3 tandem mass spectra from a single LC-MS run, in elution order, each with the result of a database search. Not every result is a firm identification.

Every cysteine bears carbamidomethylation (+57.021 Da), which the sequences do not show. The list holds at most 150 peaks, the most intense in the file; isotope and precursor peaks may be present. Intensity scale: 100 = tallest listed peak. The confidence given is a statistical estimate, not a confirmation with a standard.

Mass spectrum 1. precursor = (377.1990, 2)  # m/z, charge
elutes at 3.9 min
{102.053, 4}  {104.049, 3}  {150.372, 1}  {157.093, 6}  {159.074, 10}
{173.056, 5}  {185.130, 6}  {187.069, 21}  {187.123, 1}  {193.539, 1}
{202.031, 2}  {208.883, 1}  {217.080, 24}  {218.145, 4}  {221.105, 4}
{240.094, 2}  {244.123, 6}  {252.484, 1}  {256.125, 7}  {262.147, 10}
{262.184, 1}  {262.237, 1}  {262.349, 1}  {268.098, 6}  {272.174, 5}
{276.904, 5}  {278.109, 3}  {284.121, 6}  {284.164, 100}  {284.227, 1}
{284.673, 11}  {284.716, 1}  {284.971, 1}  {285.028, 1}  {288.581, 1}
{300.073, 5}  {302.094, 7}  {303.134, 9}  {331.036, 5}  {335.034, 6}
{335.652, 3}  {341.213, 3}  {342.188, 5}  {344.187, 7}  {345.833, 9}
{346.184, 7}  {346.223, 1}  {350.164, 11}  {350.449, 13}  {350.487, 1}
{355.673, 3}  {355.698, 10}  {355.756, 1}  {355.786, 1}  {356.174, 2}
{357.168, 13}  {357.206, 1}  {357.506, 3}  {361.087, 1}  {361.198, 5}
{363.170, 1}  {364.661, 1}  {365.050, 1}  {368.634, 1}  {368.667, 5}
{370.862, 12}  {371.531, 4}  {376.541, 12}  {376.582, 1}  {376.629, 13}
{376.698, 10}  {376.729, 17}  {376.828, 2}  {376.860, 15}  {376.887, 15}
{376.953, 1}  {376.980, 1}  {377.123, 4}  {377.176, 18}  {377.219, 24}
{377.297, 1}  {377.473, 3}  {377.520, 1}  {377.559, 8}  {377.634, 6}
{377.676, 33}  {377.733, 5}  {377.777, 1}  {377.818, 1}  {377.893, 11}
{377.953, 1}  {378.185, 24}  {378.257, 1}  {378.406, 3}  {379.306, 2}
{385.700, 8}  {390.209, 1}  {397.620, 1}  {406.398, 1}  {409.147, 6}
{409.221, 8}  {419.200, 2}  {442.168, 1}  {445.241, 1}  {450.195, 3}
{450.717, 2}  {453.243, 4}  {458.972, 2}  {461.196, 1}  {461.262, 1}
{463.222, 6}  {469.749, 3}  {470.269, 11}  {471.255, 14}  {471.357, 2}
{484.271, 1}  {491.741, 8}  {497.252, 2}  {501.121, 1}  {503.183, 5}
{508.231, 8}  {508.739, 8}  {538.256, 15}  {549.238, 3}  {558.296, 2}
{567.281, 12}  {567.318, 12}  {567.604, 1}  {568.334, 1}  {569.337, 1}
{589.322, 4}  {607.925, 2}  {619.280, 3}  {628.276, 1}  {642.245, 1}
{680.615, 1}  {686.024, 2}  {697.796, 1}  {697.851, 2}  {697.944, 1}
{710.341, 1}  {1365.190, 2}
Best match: DAPPPTR
Probability: 0.30
Peaks accounted for: y5++ = 284.164 | b2+ = 187.069 | y5+ = 567.318 | y4+ = 470.269 | a2+ = 159.074 | a3+ = 256.125 | b3+ = 284.121 | y4-NH3+ = 453.243

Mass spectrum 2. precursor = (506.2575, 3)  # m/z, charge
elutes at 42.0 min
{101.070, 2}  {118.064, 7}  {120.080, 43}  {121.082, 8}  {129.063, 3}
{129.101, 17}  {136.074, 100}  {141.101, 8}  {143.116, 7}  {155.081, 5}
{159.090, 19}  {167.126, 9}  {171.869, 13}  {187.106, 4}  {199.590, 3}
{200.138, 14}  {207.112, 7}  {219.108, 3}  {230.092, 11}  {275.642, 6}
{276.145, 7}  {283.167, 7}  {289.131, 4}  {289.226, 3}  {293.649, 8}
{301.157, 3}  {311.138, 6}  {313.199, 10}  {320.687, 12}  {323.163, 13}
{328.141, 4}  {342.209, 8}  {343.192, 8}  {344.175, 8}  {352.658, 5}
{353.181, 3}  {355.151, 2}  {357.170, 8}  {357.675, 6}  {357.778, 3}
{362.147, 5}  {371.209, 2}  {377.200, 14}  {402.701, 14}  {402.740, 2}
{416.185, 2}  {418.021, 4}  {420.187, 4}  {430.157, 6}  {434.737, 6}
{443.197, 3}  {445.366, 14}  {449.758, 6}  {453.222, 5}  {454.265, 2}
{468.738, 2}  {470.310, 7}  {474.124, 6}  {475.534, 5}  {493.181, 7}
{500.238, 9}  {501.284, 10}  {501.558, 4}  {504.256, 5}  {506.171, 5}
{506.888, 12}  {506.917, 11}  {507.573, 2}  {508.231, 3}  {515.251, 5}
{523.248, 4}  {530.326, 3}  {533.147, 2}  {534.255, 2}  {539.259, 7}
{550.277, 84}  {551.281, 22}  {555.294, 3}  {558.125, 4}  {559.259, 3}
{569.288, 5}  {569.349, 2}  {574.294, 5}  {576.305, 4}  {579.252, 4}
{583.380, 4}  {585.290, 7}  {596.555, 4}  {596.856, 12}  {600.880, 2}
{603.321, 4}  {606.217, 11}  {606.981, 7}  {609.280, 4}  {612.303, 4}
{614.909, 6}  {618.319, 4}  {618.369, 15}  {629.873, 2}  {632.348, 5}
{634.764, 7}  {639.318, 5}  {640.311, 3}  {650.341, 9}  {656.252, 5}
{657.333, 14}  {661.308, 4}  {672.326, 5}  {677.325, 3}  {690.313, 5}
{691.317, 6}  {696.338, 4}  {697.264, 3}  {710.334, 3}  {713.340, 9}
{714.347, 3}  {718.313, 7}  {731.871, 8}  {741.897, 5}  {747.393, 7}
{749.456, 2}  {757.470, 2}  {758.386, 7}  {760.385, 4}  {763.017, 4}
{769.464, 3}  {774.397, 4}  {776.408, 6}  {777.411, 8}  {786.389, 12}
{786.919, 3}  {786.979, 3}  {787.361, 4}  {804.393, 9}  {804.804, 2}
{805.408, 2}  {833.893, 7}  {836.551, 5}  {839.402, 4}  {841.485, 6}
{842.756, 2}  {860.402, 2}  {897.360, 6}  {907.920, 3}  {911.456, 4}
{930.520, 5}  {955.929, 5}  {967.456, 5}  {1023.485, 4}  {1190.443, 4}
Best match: WTQLGAFYPFMR
Probability: 0.90
PTMs: none | Calculated mass: 1515.7333 Da | Residues the ladder does not order: W1-Q3, L4-A6, F10-R12
Peaks accounted for: imm Y = 136.074 | y4+ = 550.277 | imm F = 120.080 | y4+ 13C = 551.281 | imm W = 159.090 | b6+ = 657.333 | b7-H2O+ = 786.389 | p-H2O+++ = 500.238 | y5+ = 713.340 | b7+ = 804.393 | internal TQL = 343.192 | imm F 13C = 121.082 | y5++ = 357.170 | y4++ = 275.642 | y5++ 13C = 357.675 | b8+ = 967.456 | b6-H2O+ = 639.318 | y3+ = 453.222 | b7-NH3+ = 787.361 | y2-NH3+ = 289.131 | b6-NH3+ = 640.311 | y5+ 13C = 714.347 | y6+ = 860.402 | b3+ = 416.185 | imm Q = 101.070

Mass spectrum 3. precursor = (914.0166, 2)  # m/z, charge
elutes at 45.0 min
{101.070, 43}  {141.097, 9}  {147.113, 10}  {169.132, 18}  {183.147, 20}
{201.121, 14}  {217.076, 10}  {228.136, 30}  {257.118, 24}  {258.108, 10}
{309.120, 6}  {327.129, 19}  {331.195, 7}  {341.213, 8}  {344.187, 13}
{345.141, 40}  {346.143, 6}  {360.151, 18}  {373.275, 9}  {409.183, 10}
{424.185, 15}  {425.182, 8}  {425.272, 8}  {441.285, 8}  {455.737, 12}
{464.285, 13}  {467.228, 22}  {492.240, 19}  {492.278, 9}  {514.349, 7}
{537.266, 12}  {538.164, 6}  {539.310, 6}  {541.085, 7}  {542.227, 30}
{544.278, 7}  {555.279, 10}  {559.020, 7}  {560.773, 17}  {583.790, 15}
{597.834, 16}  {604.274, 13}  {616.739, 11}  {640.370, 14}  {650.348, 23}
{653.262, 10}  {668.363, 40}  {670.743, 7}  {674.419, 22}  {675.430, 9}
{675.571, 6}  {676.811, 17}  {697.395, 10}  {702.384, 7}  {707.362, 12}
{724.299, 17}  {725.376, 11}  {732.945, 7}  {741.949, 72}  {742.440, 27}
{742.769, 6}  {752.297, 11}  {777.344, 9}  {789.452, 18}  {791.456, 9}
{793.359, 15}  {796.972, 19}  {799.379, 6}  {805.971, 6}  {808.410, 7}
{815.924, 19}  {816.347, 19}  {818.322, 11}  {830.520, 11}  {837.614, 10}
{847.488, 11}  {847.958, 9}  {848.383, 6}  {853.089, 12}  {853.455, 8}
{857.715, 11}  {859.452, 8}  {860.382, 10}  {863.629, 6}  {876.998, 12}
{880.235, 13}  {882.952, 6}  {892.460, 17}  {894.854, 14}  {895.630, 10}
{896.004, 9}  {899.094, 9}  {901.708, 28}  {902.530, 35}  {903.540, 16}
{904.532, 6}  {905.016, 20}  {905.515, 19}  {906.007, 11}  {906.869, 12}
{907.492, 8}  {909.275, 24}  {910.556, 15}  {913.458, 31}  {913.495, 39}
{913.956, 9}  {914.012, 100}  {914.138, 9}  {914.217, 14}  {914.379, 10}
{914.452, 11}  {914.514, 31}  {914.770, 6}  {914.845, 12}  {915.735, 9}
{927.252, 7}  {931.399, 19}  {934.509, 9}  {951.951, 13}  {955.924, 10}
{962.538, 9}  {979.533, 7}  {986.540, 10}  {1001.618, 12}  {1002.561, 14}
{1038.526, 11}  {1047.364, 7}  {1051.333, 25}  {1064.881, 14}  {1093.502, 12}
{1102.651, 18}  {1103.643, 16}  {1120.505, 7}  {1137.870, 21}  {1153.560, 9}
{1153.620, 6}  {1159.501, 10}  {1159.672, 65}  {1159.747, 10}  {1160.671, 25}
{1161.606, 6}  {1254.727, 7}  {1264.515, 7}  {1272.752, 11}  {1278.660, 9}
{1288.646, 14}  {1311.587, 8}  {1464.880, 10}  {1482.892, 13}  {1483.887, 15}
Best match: ESQPLLGTVIDGMLLLK
Probability: 0.99
PTMs: none | Calculated mass: 1826.0223 Da | Residues the ladder does not order: E1-S2, P4-L5, G12-L14
Peaks accounted for: p++ = 914.012 | y14++ = 741.949 | y11+ = 1159.672 | imm Q = 101.070 | b3+ = 345.141 | b6+ = 668.363 | y8+ = 902.530 | y11+ 13C = 1160.671 | b6-H2O+ = 650.348 | y6+ = 674.419 | p-H2O++ = 905.016 | b3-H2O+ = 327.129 | p-H2O++ 13C = 905.515 | y15-H2O++ = 796.972 | y7+ = 789.452 | y10+ = 1102.651 | y8+ 13C = 903.540 | y14+ 13C = 1483.887 | b4-H2O+ = 424.185 | y14+ = 1482.892 | b7-H2O+ = 707.362 | y9+ = 1001.618 | b5-H2O+ = 537.266 | b7+ = 725.376 | y12+ = 1272.752 | b5+ = 555.279 | y1+ = 147.113 | y14-H2O+ = 1464.880 | y3+ = 373.275 | b9-H2O+ = 907.492 | b8-H2O+ = 808.410 | y14-H2O++ = 732.945 | y12-H2O+ = 1254.727 | y15++ = 805.971 | b11+ = 1153.620 | b3+ 13C = 346.143

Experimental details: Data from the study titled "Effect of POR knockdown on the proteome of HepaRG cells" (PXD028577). The sample was obtained from Homo sapiens. Protease used: trypsin. Note that the instrument was 6550 iFunnel Q-TOF LC/MS.